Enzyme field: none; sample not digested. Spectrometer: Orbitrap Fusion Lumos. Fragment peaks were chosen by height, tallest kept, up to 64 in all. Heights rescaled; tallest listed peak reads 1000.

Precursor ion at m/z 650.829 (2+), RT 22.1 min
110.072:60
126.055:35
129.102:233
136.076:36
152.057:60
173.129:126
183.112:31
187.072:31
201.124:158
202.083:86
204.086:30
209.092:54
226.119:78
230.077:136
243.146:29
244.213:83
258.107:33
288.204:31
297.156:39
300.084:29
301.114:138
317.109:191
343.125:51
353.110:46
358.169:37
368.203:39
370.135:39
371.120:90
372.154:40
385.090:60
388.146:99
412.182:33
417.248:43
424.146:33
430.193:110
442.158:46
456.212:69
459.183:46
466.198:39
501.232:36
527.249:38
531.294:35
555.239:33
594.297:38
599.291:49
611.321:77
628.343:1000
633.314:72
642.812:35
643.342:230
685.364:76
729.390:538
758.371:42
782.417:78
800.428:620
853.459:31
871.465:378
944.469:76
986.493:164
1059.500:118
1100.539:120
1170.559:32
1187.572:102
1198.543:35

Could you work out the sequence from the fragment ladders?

Precursor (2+) at m/z 650.829: neutral mass 1299.643 Da.

The y series goes from the C-terminus, and its starting value is water plus a proton (19.018):
y(n) 417.248: +398.230 = residues not identified by this step
y(n) 531.294: +114.046 = N
y(n) 628.343: +97.049 = P
y(n) 729.390: +101.047 = T
y(n) 800.428: +71.038 = A
y(n) 871.465: +71.037 = A
y(n) 986.493: +115.028 = D
y(n) 1100.539: +114.046 = N
y(n) 1187.572: +87.033 = S
Interval from the last y ion to the full peptide (MH+): 113.08 = L/I

For the b series, read from the N-terminus and start from a proton (1.007):
b2 201.124: +200.117 = a mass that would fit L/I + S, or T + V
b4 430.193: +229.069 = a mass that would fit D + N
b5 501.232: +71.039 = A

Partial sequence: LSNDAATPN[398.230 Da]. Read L as L or I.

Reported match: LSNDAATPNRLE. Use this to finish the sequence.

Gap 398.230 -> RLE (398.228)
The whole peptide comes to 1299.642 Da, against 1299.643 measured.

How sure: very high
Fragment assignments:
173.129 a2
183.112 b2-H2O
187.072 int. DA
201.124 b2
202.083 int. SN
230.077 int. ND
258.107 int. DAA
297.156 b3-H2O
301.114 int. NDA
317.109 int. SND
368.203 int. PNR
372.154 int. NDAA
388.146 int. SNDA
412.182 b4-H2O
417.248 y3
430.193 b4
501.232 b5
531.294 y4
555.239 b6-NH3
611.321 y5-NH3
628.343 y5
729.390 y6
782.417 y7-H2O
800.428 y7
853.459 y8-H2O
871.465 y8
986.493 y9
1100.539 y10
1187.572 y11